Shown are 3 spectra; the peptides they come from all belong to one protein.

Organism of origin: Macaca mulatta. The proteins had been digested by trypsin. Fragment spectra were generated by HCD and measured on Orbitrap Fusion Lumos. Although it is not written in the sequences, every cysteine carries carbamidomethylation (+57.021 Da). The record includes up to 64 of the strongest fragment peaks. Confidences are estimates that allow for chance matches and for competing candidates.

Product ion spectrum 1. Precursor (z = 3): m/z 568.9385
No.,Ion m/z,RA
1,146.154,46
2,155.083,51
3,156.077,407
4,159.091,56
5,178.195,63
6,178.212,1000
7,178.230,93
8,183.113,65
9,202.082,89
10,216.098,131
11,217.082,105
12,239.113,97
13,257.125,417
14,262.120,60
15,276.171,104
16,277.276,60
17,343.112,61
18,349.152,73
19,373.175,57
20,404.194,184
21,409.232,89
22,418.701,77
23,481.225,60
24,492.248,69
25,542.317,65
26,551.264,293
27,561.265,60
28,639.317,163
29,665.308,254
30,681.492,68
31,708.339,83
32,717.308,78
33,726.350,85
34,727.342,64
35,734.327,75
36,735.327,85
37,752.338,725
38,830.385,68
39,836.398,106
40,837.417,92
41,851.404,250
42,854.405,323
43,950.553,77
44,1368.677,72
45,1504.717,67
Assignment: FKSEFSQVSNFFTH
How sure: 99%
Could also be: nothing close
Fragment matches:
| m/z | ion |
|---|---|
| 156.077 | y(1) |
| 202.082 | SN internal |
| 216.098 | SQ internal |
| 217.082 | SE internal |
| 239.113 | y(2)-H2O |
| 257.125 | y(2) |
| 262.120 | NF internal |
| 276.171 | b(2) |
| 349.152 | SNF internal |
| 404.194 | y(3) |
| 418.701 | b(7)-H2O(2+) |
| 481.225 | y(8)-H2O(2+) |
| 492.248 | b(4) |
| 551.264 | y(4) |
| 639.317 | b(5) |
| 665.308 | y(5) |
| 708.339 | b(6)-H2O |
| 726.350 | b(6) |
| 734.327 | y(6)-H2O |
| 752.338 | y(6) |
| 836.398 | b(7)-H2O |
| 851.404 | y(7) |
| 854.405 | b(7) |

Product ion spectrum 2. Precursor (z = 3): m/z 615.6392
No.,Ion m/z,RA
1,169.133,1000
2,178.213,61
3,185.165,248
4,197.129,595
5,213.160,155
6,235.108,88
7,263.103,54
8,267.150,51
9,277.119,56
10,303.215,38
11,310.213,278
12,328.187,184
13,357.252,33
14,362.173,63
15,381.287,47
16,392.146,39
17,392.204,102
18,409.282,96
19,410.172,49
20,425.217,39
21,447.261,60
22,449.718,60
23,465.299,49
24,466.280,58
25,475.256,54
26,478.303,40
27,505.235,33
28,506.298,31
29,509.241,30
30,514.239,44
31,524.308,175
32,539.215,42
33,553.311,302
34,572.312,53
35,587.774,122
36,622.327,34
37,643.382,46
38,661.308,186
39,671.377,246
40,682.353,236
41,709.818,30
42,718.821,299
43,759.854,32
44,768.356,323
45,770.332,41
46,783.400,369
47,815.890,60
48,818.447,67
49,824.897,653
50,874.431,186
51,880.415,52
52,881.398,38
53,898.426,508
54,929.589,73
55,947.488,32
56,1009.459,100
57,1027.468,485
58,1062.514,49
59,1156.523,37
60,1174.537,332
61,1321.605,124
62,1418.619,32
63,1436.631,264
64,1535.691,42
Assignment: PVLVDFFEDTESYRK
How sure: 99%
Could also be: nothing close
Fragment matches:
| m/z | ion |
|---|---|
| 169.133 | a(2) |
| 185.165 | VL-CO internal |
| 197.129 | b(2) |
| 213.160 | VL internal |
| 235.108 | DF-CO internal |
| 263.103 | DF internal |
| 277.119 | FE internal |
| 303.215 | y(2) |
| 310.213 | b(3) |
| 328.187 | LVD internal |
| 362.173 | VDF internal |
| 381.287 | a(4) |
| 392.146 | FED internal |
| 392.204 | y(6)(2+) |
| 409.282 | b(4) |
| 410.172 | DFF internal |
| 449.718 | y(7)(2+) |
| 466.280 | y(3) |
| 475.256 | LVDF internal |
| 505.235 | y(8)-H2O(2+) |
| 506.298 | b(5)-H2O |
| 509.241 | VDFF internal |
| 514.239 | y(8)(2+) |
| 524.308 | b(5) |
| 539.215 | DFFE internal |
| 553.311 | y(4) |
| 587.774 | y(9)(2+) |
| 643.382 | a(6) |
| 661.308 | y(10)(2+) |
| 671.377 | b(6) |
| 682.353 | y(5) |
| 709.818 | y(11)-H2O(2+) |
| 718.821 | y(11)(2+) |
| 768.356 | y(12)(2+) |
| 783.400 | y(6) |
| 815.890 | y(13)-H2O(2+) |
| 818.447 | b(7) |
| 824.897 | y(13)(2+) |
| 874.431 | y(14)(2+) |
| 880.415 | y(7)-H2O |
| 881.398 | y(7)-NH3 |
| 898.426 | y(7) |
| 947.488 | b(8) |
| 1009.459 | y(8)-H2O |
| 1027.468 | y(8) |
| 1062.514 | b(9) |
| 1156.523 | y(9)-H2O |
| 1174.537 | y(9) |
| 1321.605 | y(10) |
| 1418.619 | y(11)-H2O |
| 1436.631 | y(11) |
| 1535.691 | y(12) |

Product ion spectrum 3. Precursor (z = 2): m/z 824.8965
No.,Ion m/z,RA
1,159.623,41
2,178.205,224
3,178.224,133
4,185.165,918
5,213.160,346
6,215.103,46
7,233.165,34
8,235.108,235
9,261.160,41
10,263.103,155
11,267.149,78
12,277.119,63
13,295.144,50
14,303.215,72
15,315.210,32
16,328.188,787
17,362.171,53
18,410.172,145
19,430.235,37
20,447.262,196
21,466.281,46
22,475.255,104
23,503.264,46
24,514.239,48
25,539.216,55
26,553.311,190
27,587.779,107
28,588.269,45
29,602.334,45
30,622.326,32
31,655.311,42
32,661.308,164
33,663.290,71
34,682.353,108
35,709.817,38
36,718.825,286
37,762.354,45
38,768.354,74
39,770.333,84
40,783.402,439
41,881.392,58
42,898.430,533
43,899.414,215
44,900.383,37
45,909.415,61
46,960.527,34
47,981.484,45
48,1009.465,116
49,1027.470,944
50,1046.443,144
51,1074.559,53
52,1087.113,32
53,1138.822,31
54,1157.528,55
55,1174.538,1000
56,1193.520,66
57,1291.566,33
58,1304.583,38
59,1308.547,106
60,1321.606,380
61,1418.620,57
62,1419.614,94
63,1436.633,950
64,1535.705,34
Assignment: LVDFFEDTESYRK
How sure: 99%
Could also be: nothing close
Fragment matches:
| m/z | ion |
|---|---|
| 185.165 | a(2) |
| 213.160 | b(2) |
| 215.103 | VD internal |
| 235.108 | DF-CO internal |
| 263.103 | DF internal |
| 267.149 | FF-CO internal |
| 277.119 | FE internal |
| 295.144 | FF internal |
| 303.215 | y(2) |
| 328.188 | b(3) |
| 362.171 | VDF internal |
| 410.172 | DFF internal |
| 447.262 | a(4) |
| 466.281 | y(3) |
| 475.255 | b(4) |
| 514.239 | y(8)(2+) |
| 539.216 | DFFE internal |
| 553.311 | y(4) |
| 587.779 | y(9)(2+) |
| 622.326 | b(5) |
| 661.308 | y(10)(2+) |
| 682.353 | y(5) |
| 709.817 | y(11)-H2O(2+) |
| 718.825 | y(11)(2+) |
| 768.354 | y(12)(2+) |
| 783.402 | y(6) |
| 898.430 | y(7) |
| 1009.465 | y(8)-H2O |
| 1027.470 | y(8) |
| 1174.538 | y(9) |
| 1304.583 | y(10)-NH3 |
| 1321.606 | y(10) |
| 1418.620 | y(11)-H2O |
| 1419.614 | y(11)-NH3 |
| 1436.633 | y(11) |
| 1535.705 | y(12) |

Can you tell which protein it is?
Histidine-rich glycoprotein (EGK_11809, G7MJ28).

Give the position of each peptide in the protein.
PVLVDFFEDTESYRK (142-156), LVDFFEDTESYRK (144-156), FKSEFSQVSNFFTH (503-516).

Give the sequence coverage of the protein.
6% of the protein: 29 of 520 residues.